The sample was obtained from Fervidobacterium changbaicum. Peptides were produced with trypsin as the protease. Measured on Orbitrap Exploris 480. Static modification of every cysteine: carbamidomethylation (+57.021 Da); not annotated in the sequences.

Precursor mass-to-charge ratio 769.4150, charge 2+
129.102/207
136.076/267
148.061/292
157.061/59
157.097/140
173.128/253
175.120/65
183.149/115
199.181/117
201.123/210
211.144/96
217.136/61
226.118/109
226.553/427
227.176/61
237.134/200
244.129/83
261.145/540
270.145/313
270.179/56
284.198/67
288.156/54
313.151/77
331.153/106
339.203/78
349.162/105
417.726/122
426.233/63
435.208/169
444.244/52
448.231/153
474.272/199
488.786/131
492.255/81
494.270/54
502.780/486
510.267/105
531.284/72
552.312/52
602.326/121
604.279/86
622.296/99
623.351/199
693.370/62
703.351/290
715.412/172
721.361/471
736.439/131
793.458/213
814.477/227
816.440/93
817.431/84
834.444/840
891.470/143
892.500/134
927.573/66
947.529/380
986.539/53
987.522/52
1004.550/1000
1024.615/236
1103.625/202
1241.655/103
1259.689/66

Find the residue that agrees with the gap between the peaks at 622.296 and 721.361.
The spacing comes out at 99.065. That corresponds to valine (V), residue mass 99.068.

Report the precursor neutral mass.
First m/z − 1.00728, then × 2: 1536.815 Da.

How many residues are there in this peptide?
15 residues in total.

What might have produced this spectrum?
NPHVSSVILGVSSLE (0.99)

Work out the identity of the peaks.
{"148.061": "y1", "261.145": "y2", "435.208": "y4", "349.162": "b3", "448.231": "b4", "622.296": "b6", "721.361": "b7", "834.444": "b8", "417.726": "b8++", "947.529": "b9", "474.272": "b9++", "1004.550": "b10", "502.780": "b10++", "1103.625": "b11", "552.312": "b11++", "331.153": "b3-H2O", "604.279": "b6-H2O", "703.351": "b7-H2O", "816.440": "b8-H2O", "817.431": "b8-NH3", "986.539": "b10-H2O", "987.522": "b10-NH3", "494.270": "b10-NH3++", "1259.689": "b13-H2O", "693.370": "a7", "129.102": "GV-CO internal", "157.097": "GV internal", "173.128": "SL-CO internal", "199.181": "IL-CO internal", "201.123": "SL internal", "226.118": "GVS-H2O internal", "227.176": "IL internal", "237.134": "HV internal", "244.129": "GVS internal", "270.145": "SSL-H2O internal", "270.179": "LGV internal", "284.198": "ILG internal", "288.156": "SSL internal"}

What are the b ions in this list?
b3, b4, b6, b7, b8, b9, b10 and b11.

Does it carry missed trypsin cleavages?
It has none.